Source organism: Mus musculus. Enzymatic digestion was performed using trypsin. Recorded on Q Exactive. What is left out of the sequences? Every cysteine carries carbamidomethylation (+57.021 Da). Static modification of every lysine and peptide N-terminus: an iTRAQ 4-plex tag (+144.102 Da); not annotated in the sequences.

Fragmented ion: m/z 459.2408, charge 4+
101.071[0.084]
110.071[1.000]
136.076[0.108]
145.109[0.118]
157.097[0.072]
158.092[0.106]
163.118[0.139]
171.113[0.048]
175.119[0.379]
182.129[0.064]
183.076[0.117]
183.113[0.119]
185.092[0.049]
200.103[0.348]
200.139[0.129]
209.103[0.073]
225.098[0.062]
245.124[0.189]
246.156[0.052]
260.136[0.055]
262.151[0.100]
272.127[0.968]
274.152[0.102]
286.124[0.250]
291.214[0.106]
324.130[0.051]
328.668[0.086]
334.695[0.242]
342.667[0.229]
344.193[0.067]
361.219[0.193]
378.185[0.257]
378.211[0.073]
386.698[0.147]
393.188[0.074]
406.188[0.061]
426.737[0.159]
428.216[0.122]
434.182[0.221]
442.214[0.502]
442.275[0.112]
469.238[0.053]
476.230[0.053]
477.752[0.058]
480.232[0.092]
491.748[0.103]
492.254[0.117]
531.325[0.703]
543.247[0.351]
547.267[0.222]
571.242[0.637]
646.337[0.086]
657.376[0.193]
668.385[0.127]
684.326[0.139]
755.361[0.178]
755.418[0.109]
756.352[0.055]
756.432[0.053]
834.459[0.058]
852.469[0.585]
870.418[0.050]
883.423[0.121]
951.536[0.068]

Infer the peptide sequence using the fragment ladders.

Precursor: m/z 459.2408; charge: 4+; neutral mass: 1832.934 Da.

Starting from water plus a proton (19.018), the y series reads from the C-terminus:
y1 175.119: +156.101 = R
y2 262.151: +87.032 = S
y3 361.219: +99.068 = V
y5 531.325: +170.106 = a gap (could be A + V, or G + L/I, in either order)
y6 668.385: +137.060 = H
y7 755.418: +87.033 = S
y8 852.469: +97.051 = P
y9 951.536: +99.067 = V
Step from the last y ion to MH+: 882.41 = a stretch that the mass alone does not identify

The b ions, taken from the N-terminus, build up from a proton (1.007):
b1 274.152: +273.145 = E with the terminal +144.10
b2 434.182: +160.030 = C(+57.02)
b3 571.242: +137.060 = H
b4 684.326: +113.084 = L/I
b5 755.361: +71.035 = A
b6 883.423: +128.062 = Q

The steps fix ECHLAQVPSH[170.106]VSR, where a mass stands for residues that they leave open. I and L are not distinguished.

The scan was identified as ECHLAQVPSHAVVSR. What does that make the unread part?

The gap of 170.106 is AV, calculated 170.106.
Peptide mass: 1832.944 Da (calculated).

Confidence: confident
Fragment ions:
110.071	immonium H
531.325	y5
571.242	b3
852.469	y8
442.214	b6++
175.119	y1
543.247	a3
200.103	internal AQ
378.185	b5++
286.124	b3++
334.695	y6++
342.667	b4++
434.182	b2
361.219	y3
245.124	y2-NH3
755.361	b5
426.737	y8++
684.326	b4
668.385	y6
883.423	b6
145.109	whole tag
492.254	internal PSHAV
442.275	y4-H2O
755.418	y7
158.092	y1-NH3
491.748	b7++
274.152	b1
262.151	y2
101.071	immonium Q
393.188	internal PSHA
378.211	y7++
209.103	internal HA
157.097	internal PS-CO
951.536	y9
344.193	y3-NH3
225.098	internal SH
406.188	a2
834.459	y8-H2O
246.156	a1
185.092	internal PS
171.113	internal AV